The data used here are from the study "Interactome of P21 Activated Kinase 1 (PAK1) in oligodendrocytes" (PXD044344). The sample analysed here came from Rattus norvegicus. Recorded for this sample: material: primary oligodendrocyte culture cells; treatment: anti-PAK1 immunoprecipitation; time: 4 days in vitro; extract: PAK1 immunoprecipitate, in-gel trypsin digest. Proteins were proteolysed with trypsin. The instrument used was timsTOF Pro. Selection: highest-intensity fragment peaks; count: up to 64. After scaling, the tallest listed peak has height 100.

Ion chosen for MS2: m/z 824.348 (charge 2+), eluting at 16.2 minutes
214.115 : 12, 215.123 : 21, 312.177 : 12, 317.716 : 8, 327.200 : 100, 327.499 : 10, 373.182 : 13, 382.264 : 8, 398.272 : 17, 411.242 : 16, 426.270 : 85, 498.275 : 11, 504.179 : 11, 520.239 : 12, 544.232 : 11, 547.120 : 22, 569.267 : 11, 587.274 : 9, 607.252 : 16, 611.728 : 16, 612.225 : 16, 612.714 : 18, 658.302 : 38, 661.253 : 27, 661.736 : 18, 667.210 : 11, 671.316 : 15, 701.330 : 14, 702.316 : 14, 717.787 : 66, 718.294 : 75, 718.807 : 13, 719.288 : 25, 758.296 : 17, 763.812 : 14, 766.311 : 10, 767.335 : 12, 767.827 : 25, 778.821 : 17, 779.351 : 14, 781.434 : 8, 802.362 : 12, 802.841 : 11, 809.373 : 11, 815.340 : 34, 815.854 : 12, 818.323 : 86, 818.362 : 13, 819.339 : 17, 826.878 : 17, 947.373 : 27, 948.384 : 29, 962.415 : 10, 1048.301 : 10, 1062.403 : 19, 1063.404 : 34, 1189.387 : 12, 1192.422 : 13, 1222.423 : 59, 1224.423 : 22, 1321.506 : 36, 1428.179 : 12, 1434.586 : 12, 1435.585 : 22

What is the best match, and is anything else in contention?
[+57.0215]-GVLVC[+57.0215]DEC[+57.0215]C[+57.0215]SVHR
Confidence: 0.90

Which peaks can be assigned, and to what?
b(2): 214.115
y(2): 312.177
b(3): 327.200
a(4): 398.272
y(3): 411.242
b(4): 426.270
y(4): 498.275
y(9)++: 611.728
y(9)++ isotope: 612.225
y(5): 658.302
y(10)++: 661.253
b(6): 701.330
y(11)++: 717.787
y(11)++ isotope: 718.294
y(12)++: 767.335
prec-H2O++: 815.340
prec-NH3++: 815.854
y(6): 818.323
y(7): 947.373
y(7) isotope: 948.384
y(8): 1062.403
y(9): 1222.423
y(10): 1321.506
y(11): 1434.586

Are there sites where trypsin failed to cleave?
No site was missed.

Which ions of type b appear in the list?
b2, b3, b4 and b6.